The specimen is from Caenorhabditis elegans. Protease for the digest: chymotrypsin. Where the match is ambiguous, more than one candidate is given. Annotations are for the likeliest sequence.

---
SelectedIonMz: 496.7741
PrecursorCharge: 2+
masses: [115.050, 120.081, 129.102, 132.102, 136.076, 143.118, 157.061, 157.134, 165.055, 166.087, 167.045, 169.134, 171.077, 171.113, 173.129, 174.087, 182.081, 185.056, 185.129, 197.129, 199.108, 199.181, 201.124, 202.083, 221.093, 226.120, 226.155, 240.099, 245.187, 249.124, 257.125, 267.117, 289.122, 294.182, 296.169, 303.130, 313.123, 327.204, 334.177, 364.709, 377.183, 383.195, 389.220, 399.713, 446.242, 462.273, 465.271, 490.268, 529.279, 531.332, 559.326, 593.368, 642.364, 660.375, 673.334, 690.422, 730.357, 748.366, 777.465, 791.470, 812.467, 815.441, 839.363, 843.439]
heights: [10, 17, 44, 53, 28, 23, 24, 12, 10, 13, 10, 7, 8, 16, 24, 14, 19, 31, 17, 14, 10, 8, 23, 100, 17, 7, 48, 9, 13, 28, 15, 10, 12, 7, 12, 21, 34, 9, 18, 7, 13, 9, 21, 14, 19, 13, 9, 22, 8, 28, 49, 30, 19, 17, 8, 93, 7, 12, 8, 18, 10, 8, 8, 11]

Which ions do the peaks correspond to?
132.102 is y(1) +L, 245.187 is y(2) +L, 465.271 is y(4) +YG, 593.368 is y(5) +K, 690.422 is y(6) +P, 791.470 is y(7) +T, 202.083 is b(2) +SN, 303.130 is b(3) +T, 748.366 is b(7), 185.056 is b(2)-NH3, 673.334 is b(6)-H2O, 730.357 is b(7)-H2O, 843.439 is b(8)-H2O, 174.087 is a(2), 327.204 is internal TPK, 334.177 is internal YGL, 389.220 is internal PKY, 446.242 is internal PKYG, 462.273 is internal KYGL, 490.268 is internal TPKY, 559.326 is internal PKYGL, 136.076 is imm Y

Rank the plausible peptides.
1) SNTPKYGLL: 99%

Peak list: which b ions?
b2, b3 and b7.